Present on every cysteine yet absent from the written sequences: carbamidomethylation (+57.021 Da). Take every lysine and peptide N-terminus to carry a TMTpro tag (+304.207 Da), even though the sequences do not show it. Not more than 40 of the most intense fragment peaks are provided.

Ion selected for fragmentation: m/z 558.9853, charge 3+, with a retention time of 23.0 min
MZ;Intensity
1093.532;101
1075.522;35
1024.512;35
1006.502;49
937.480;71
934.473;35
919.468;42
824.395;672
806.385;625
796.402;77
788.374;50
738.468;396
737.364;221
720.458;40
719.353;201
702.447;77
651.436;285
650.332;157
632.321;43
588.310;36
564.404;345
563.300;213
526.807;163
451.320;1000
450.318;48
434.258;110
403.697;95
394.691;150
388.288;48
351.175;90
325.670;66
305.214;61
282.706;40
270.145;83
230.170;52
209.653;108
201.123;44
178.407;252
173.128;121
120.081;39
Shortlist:
* EESSSISSLK [0.99]
Mods: only the fixed ones
Elemental formula: C59[13C]14H125N13[15N]4O26
Cleavages seen: 9 of 9
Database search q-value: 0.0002
Source protein: TATA element modulatory factor (TMF1, P82094)
Taxon: Homo sapiens
Observed mass: 1673.934 Da
Ions assigned:
451.32,y1
564.40,y2
282.71,y2++
651.44,y3
738.47,y4
434.26,b1
563.30,b2
650.33,b3
737.36,b4
824.40,b5
937.48,b6
1024.51,b7
720.46,y4-H2O
632.32,b3-H2O
719.35,b4-H2O
806.39,b5-H2O
919.47,b6-H2O
1006.50,b7-H2O
1093.53,b8-H2O
796.40,a5
173.13,internal SI-CO
201.12,internal SI
305.21,cleaved tag

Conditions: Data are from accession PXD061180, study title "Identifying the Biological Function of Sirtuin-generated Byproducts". Sample organism: Homo sapiens. Sample conditions: strain: HCT116; material: cell lysate; extract: soluble fraction after 48-58 °C heat gradient; multiplexed treatments: water control, O-acetyl-ADP-ribose, ADP-ribose, nicotinamide, NAD, AMP (1 mM each). The digestion used trypsin. These are HCD spectra acquired on Orbitrap Fusion Lumos.